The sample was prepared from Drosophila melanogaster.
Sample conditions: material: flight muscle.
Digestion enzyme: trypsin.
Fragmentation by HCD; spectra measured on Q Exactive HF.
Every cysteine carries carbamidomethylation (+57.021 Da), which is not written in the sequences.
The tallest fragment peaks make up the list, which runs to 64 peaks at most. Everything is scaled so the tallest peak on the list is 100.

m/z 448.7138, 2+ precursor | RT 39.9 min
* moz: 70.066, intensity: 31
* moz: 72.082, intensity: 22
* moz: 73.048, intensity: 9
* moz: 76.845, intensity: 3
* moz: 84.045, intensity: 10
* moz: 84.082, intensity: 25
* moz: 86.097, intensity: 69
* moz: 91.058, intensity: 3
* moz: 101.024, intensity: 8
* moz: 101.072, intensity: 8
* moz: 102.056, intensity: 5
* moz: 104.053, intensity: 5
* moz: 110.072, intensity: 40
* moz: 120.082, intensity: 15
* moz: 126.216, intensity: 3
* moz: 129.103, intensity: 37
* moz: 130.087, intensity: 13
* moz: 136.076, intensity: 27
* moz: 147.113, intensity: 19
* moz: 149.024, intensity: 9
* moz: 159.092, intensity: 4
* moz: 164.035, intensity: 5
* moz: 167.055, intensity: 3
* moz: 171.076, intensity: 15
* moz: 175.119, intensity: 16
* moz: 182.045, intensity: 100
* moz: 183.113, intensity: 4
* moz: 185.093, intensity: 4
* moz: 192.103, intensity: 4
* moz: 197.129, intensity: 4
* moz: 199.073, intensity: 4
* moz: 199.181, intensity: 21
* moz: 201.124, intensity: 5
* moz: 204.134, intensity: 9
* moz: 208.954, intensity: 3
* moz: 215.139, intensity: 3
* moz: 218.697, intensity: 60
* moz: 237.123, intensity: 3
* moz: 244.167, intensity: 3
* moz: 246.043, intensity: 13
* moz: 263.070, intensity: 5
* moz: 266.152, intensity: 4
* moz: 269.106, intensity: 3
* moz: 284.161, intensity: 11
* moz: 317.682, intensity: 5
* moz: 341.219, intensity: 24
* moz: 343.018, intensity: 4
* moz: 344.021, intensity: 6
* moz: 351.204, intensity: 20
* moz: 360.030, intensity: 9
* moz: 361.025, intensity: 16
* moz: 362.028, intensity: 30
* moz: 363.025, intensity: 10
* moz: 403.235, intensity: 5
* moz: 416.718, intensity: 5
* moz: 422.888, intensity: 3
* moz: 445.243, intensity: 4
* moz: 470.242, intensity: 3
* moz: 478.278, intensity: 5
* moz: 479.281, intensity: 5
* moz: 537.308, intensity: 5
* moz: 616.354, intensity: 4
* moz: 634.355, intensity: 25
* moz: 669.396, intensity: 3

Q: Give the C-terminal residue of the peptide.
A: It is lysine (K).

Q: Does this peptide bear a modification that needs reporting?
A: Yes, the peptide is modified: oxidation on M2.

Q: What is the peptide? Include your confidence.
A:
  DM(+15.99)PSVFGK (99%)

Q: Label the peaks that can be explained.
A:
- 70.066: immonium P
- 72.082: immonium V
- 84.082: immonium K-17
- 104.053: immonium M
- 120.082: immonium F
- 129.103: y1-18
- 130.087: y1-17
- 147.113: y1
- 199.073: b2-64
- 204.134: y2
- 263.070: b2
- 266.152: internal-PSV-18
- 284.161: internal-PSV
- 317.682: y6^2
- 351.204: y3
- 416.718: prec-64^2
- 537.308: y5
- 634.355: y6